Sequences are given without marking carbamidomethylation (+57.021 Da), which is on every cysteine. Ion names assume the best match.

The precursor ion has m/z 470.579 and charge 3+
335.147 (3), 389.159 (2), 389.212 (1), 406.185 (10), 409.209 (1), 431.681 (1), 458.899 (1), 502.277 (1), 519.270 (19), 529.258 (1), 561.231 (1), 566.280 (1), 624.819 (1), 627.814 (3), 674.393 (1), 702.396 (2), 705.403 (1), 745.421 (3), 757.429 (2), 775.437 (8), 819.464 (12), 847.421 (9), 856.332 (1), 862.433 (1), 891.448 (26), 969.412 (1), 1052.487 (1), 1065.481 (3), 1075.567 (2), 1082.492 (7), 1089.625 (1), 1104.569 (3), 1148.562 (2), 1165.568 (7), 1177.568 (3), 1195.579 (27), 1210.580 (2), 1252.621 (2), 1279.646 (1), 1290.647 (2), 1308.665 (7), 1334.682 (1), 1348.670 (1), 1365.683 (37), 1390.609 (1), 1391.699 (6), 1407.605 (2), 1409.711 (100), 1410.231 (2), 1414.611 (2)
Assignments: 335.147 [y2+] | 389.159 [y3-NH3+] | 406.185 [y3+] | 519.270 [y4+] | 856.332 [y7+] | 891.448 [b8+] | 969.412 [y8+] | 1065.481 [y9-NH3+] | 1075.567 [b10+] | 1082.492 [y9+] | 1177.568 [y10-H2O+] | 1195.579 [y10+] | 1290.647 [y11-H2O+] | 1308.665 [y11+] | 1409.711 [p+]
Leading candidate: TIILIPSDLACR + a potassium ion in place of a proton (+37.956 Da) (site open) (90%)
Protein: Hypoxia-inducible factor 1-alpha (HIF1A, Q16665)

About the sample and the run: Organism(s): Homo sapiens. Sample conditions: strain: Caco-2; material: cells. The peptides result from digestion with trypsin. The measurements were made on Q Exactive. Fragment peaks have been charge-reduced to 1+ wherever their charge could be determined.